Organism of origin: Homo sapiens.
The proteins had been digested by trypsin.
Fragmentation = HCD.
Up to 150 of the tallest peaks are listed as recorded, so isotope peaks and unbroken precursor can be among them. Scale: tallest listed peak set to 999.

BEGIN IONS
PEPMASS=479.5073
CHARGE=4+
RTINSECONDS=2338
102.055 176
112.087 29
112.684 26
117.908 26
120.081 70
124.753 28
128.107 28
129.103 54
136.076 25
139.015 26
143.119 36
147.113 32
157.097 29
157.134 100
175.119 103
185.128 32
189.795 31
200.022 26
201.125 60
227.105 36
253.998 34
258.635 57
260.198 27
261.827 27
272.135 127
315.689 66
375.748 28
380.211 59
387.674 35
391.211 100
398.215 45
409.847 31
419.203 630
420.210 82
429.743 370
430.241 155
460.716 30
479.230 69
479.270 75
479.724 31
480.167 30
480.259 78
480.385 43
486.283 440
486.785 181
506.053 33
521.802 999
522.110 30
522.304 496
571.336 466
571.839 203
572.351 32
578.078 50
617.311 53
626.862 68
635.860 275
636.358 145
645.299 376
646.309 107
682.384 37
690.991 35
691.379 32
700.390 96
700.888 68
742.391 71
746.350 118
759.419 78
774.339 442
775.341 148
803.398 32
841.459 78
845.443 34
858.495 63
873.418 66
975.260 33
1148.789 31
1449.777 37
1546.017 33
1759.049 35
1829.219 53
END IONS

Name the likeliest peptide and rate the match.
  RDFPEEVAIVEELGRR 99%

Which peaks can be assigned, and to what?
102.055 = immonium E; 112.087 = immonium R-NH3; 120.081 = immonium F; 157.134 = int AI-CO; 175.119 = y1; 185.128 = int AI; 227.105 = int PE; 258.635 = b4++; 272.135 = b2; 315.689 = y5++; 380.211 = y6++; 387.674 = b6++; 391.211 = a3; 419.203 = b3; 420.210 = b3 isotope; 429.743 = y7++; 430.241 = y7++ isotope; 486.283 = y8++; 486.785 = y8++ isotope; 521.802 = y9++; 522.304 = y9++ isotope; 571.336 = y10++; 571.839 = y10++ isotope; 626.862 = y11-H2O++; 635.860 = y11++; 636.358 = y11++ isotope; 645.299 = b5; 691.379 = y12-H2O++; 700.390 = y12++; 700.888 = y12++ isotope; 742.391 = y6-NH3; 746.350 = a6; 759.419 = y6; 774.339 = b6; 775.341 = b6 isotope; 841.459 = y7-NH3; 858.495 = y7; 873.418 = b7

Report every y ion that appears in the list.
y1, y5, y6, y7, y8, y9, y10, y11 and y12.

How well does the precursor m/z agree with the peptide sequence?
Computed m/z 479.5063, giving +2.2 ppm error.

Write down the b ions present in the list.
b2, b3, b4, b5, b6 and b7.